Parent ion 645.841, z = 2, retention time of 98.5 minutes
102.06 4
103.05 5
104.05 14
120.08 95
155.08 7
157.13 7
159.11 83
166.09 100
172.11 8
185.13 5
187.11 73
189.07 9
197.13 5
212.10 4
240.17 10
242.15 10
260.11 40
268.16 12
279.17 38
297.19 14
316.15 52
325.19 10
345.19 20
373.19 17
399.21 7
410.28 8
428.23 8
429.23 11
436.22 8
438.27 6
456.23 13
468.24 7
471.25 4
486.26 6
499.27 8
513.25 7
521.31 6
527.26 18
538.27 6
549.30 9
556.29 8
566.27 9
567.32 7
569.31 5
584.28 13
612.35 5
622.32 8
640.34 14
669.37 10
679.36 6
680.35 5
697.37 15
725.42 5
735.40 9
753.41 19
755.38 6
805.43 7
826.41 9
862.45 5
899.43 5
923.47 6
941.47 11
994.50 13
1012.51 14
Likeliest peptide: SVELGPGIMGAIF, 0.99
Chemical formula: C59H95N13O17S
Monoisotopic mass: 1289.6690 Da
Explained intensity: 75%
Cleavages seen: 8 of 12
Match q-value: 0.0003
Source protein: V-type proton ATPase catalytic subunit A (ATP6V1A, P38606)
Location: 87-99
Species: Homo sapiens
Neutral mass: 1289.667 Da
Fragment matches:
- 102.06: imm(E)
- 104.05: imm(M)
- 120.08: imm(F)
- 155.08: internal GP
- 157.13: internal AI-CO
- 159.11: a2
- 166.09: y1
- 185.13: internal AI
- 187.11: b2
- 189.07: internal MG
- 212.10: internal GPG
- 242.15: internal GAI
- 260.11: internal MGA
- 268.16: internal LGP
- 279.17: y2
- 316.15: b3
- 325.19: internal LGPG
- 373.19: internal IMGA
- 399.21: internal PGIM
- 429.23: b4
- 456.23: internal PGIMG
- 468.24: b5-H2O
- 486.26: b5
- 527.26: internal PGIMGA
- 538.27: y5
- 622.32: b7-H2O
- 725.42: a8
- 735.40: b8-H2O
- 753.41: b8
- 805.43: y8
- 862.45: y9
- 923.47: b10-H2O
- 941.47: b10
- 994.50: b11-H2O
- 1012.51: b11

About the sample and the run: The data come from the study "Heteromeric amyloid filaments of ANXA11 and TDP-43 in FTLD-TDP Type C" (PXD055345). Biological source: Homo sapiens. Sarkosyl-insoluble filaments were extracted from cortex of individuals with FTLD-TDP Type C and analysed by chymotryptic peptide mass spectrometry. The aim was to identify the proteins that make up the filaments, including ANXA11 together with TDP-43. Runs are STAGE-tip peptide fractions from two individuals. Experimental condition: material: prefrontal cortex, sarkosyl-insoluble filament extract; clinical group: FTLD-TDP type C; extract: sarkosyl-insoluble, chymotrypsin digest; fraction: 1. Enzyme: chymotrypsin. The spectra come from Q Exactive Plus, and fragmentation was by HCD.